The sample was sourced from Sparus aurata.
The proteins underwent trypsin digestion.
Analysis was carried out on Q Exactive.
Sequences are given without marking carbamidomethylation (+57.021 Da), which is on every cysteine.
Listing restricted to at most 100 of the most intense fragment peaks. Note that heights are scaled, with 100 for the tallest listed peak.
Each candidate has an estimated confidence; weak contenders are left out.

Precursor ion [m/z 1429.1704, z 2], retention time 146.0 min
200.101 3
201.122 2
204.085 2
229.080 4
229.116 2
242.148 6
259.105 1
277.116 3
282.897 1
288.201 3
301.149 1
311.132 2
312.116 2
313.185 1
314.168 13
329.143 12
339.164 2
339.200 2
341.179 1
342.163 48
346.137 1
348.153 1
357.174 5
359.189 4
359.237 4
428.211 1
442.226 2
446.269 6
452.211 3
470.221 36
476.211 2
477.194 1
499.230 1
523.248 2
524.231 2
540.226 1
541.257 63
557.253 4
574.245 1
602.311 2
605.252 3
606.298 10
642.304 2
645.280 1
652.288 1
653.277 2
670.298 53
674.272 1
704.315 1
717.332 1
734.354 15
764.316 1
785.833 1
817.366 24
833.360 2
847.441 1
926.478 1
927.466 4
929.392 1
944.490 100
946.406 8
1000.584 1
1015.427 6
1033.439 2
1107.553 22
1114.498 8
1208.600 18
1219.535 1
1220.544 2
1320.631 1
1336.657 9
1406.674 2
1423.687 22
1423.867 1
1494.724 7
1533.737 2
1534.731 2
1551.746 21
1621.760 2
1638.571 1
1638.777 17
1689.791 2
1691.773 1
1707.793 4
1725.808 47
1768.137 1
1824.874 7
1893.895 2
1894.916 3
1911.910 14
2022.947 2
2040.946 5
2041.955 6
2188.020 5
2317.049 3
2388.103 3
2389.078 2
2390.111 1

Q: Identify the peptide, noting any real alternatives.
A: (+42.01)-ADLQAEFESVSSGASQTYPIQCSALR (0.99)

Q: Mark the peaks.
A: 200.101 is internal QA, 201.122 is internal DL-CO, 229.080 is b2, 229.116 is internal DL, 242.148 is internal LQ, 259.105 is internal EF-H2O, 277.116 is internal EF, 288.201 is y2, 311.132 is internal QAE-H2O, 313.185 is internal LQA, 314.168 is a3, 329.143 is internal QAE, 339.200 is internal PIQ, 342.163 is b3, 348.153 is internal AEF, 357.174 is internal DLQ, 359.237 is y3, 428.211 is internal DLQA, 442.226 is a4, 446.269 is y4, 452.211 is b4-H2O, 470.221 is b4, 476.211 is internal QAEF, 477.194 is internal AEFE, 499.230 is internal PIQC, 523.248 is b5-H2O, 524.231 is b5-NH3, 541.257 is b5, 606.298 is y5, 642.304 is a6, 652.288 is b6-H2O, 653.277 is b6-NH3, 670.298 is b6, 717.332 is y6-NH3, 734.354 is y6, 817.366 is b7, 847.441 is y7, 926.478 is y8-H2O, 927.466 is y8-NH3, 944.490 is y8, 946.406 is b8, 1015.427 is b9-H2O, 1033.439 is b9, 1107.553 is y9, 1114.498 is b10-H2O, 1208.600 is y10, 1219.535 is b11, 1220.544 is b11+i, 1336.657 is y11, 1406.674 is y12-NH3, 1423.687 is y12, 1494.724 is y13, 1533.737 is y14-H2O, 1534.731 is y14-NH3, 1551.746 is y14, 1621.760 is y15-NH3, 1638.777 is y15, 1707.793 is y16-H2O, 1725.808 is y16, 1824.874 is y17, 1893.895 is y18-H2O, 1911.910 is y18, 2022.947 is y19-H2O, 2040.946 is y19, 2041.955 is y19+i, 2188.020 is y20, 2317.049 is y21, 2388.103 is y22

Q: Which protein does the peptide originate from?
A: Eukaryotic translation initiation factor 5A (eif5a2, A0A671YVD4), residues 2 to 27.

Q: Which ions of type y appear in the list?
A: y2, y3, y4, y5, y6, y7, y8, y9, y10, y11, y12, y13, y14, y15, y16, y17, y18, y19, y20, y21 and y22.